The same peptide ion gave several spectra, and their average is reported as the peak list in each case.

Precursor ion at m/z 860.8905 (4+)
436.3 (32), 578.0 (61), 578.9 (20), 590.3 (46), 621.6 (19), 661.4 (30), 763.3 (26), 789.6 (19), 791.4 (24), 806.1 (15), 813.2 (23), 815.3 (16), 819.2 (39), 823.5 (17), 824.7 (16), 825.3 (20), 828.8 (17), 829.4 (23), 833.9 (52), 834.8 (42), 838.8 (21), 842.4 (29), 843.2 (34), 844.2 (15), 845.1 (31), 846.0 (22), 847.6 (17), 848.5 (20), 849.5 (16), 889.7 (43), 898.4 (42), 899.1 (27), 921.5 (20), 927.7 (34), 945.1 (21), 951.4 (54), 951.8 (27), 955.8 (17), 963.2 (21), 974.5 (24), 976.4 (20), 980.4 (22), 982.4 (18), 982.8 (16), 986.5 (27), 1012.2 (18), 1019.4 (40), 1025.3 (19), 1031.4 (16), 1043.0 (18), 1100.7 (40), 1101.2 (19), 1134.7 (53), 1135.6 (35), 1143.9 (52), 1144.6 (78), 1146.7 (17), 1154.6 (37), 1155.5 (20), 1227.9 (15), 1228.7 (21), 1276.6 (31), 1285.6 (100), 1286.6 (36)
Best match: SDFFGPSQEHSAYQTIDSSDSPADPLASLENK
ID confidence: 0.90
Next best: none
Modified residues: none | Bonds covered: 12 of 31 | Order taken from the database: S1-F3, G5-Q14, T15-I16, P22-A23, P25-L26, S28-K32
Fragment annotation:
| m/z | ion |
|---|---|
| 1285.6 | b(24)²⁺ |
| 578.0 | y(11)²⁺ |
| 1143.9 | b(21)²⁺ |
| 590.3 | y(5) |
| 898.4 | b(16)²⁺ |
| 1100.7 | b(20)²⁺ |
| 1154.6 | y(11) |
| 436.3 | y(8)²⁺ |
| 661.4 | y(6) |
| 986.5 | y(9) |
| 791.4 | b(14)²⁺ |
| 1155.5 | y(11)+i |
| 621.6 | y(12)²⁺ |
| 982.4 | y(28)³⁺ |
| 1043.0 | b(19)²⁺ |
| 955.8 | b(17)²⁺ |
| 823.5 | y(16)²⁺ |
| 1031.4 | y(29)³⁺ |
| 1227.9 | b(23)²⁺ |

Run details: The analysed material came from Rattus norvegicus. Fragmentation type: CID. Low-resolution MS/MS; allow 0.5 m/z on fragment masses.